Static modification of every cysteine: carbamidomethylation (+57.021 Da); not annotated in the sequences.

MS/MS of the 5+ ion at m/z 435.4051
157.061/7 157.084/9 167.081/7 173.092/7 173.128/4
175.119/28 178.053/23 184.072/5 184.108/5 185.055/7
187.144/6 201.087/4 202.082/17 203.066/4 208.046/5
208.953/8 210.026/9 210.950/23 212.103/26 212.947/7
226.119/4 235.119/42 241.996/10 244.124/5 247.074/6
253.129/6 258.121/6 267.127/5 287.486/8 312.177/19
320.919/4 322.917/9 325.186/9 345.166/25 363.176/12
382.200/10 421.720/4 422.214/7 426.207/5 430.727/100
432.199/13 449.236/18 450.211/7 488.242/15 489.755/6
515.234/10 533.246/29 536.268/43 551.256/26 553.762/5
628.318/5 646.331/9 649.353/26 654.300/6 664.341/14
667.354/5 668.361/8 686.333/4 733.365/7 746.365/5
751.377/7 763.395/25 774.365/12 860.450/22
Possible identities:
#1 HPQSTLSNSNMDPNLSHHR via the M+1 peak (confidence 80%)
#2 HPQSTLSN[+0.9840]SNMDPNLSHHR (confidence 5%)
Precursor neutral mass: 2171.989 Da (M+1 peak)
Interpreted peaks under the best match:
175.119  y1
312.177  y2
449.236  y3
536.268  y4
649.353  y5
763.395  y6
382.200  y6 2+
860.450  y7
430.727  y7 2+
287.486  y7 3+
488.242  y8 2+
553.762  y9 2+
654.300  y11 2+
235.119  b2
363.176  b3
450.211  b4
551.256  b5
664.341  b6
751.377  b7
746.365  y6-NH3
421.720  y7-H2O 2+
422.214  y7-NH3 2+
345.166  b3-H2O
432.199  b4-H2O
533.246  b5-H2O
267.127  b5-H2O 2+
646.331  b6-H2O
733.365  b7-H2O
184.072  internal SN-H2O
184.108  internal PN-CO
202.082  internal SN
212.103  internal PN
226.119  internal PQ
247.074  internal MD
325.186  internal PNL
686.333  internal PNLSHH

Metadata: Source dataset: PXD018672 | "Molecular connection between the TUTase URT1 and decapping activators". This one is from Arabidopsis thaliana. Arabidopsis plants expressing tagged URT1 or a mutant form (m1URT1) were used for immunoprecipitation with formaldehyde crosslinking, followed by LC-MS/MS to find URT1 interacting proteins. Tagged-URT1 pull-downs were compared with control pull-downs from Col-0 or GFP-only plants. Digestion was done with trypsin.